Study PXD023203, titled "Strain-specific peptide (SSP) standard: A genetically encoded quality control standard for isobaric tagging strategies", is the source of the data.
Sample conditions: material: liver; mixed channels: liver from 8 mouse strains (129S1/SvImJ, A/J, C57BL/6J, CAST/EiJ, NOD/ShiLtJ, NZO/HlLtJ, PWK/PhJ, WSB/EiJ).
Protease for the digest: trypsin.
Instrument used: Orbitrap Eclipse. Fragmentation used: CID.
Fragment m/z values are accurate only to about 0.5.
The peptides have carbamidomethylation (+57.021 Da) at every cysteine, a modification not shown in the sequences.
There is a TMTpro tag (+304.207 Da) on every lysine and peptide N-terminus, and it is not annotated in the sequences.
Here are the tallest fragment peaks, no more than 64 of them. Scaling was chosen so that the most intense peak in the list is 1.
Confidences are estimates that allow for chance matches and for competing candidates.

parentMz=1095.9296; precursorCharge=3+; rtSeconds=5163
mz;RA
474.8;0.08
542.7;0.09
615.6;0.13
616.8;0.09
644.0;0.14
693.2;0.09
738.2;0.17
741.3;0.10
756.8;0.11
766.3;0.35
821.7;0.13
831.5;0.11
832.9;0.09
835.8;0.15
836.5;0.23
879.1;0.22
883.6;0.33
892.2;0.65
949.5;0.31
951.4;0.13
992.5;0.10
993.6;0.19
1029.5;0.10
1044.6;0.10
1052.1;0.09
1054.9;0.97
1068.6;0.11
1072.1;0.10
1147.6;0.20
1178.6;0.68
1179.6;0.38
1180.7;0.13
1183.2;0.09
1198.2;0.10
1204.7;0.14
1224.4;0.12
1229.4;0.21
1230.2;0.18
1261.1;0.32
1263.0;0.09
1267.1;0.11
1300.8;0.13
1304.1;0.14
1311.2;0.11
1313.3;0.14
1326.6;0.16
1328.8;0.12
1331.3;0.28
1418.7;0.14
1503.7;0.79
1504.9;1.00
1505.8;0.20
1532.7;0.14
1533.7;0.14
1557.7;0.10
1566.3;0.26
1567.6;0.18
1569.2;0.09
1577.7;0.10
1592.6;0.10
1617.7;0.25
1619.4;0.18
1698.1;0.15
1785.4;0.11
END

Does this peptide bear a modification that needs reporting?
None.

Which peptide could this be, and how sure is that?
GLWAVVNNAGVFHLPIDGELIPMSIYR (99%)

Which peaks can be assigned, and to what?
y6 at 766.3 | y8 at 992.5 | y13 at 1503.7 | y16²⁺ at 951.4 | y18²⁺ at 1029.5 | y24²⁺ at 1313.3 | b5 at 831.5 | b7 at 1044.6 | b12 at 1532.7 | b13²⁺ at 835.8 | b14²⁺ at 892.2 | b17²⁺ at 1054.9 | b19²⁺ at 1147.6 | b21²⁺ at 1261.1 | b24²⁺ at 1418.7 | a12 at 1504.9 | y10 or y21²⁺ at 1178.6 | b12 13C at 1533.7

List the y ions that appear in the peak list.
y6, y8, y13, y16, y18 and y24.

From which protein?
Estradiol 17-beta-dehydrogenase 2 (Hsd17b2, P51658), residues 161 to 187.

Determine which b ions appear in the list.
b5, b7, b12, b13, b14, b17, b19, b21 and b24.